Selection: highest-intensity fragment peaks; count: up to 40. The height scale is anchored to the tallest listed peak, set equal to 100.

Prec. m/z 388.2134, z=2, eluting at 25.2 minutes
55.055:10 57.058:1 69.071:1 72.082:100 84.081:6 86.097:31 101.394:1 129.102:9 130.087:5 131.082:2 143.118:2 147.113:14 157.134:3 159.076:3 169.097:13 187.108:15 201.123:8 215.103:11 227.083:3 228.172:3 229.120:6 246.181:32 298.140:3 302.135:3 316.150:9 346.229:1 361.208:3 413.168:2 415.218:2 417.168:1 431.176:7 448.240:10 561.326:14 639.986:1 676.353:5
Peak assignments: Imm-V = 72.082, Imm-K-NH3 = 84.081, Imm-L/I = 86.097, y1-H2O = 129.102, y1-NH3 = 130.087, y1 = 147.113, a2 = 187.108, internal IS = 201.123, b2 = 215.103, y2-H2O = 228.172, internal DI = 229.120, y2 = 246.181, internal DIS-H2O = 298.140, internal SDV = 302.135, internal DIS = 316.150, y3 = 361.208, b4 = 415.218, internal DISD = 431.176, y4 = 448.240, y5 = 561.326, y6 = 676.353
Top hit: VDISDVK (0.99)
Modified residues: none; Chemical formula: C33H58N8O13; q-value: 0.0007; Species: Mus musculus; Neutral mass: 774.412 Da; Stretches of unproven order: none

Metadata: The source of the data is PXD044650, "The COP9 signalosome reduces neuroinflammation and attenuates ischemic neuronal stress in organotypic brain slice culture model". The sample analysed here came from Mus musculus. Recorded for this sample: strain: BV2; material: BV2 microglial cells lysate; time: 6 h. Digestion of the proteins employed trypsin. Instrument = Q Exactive HF.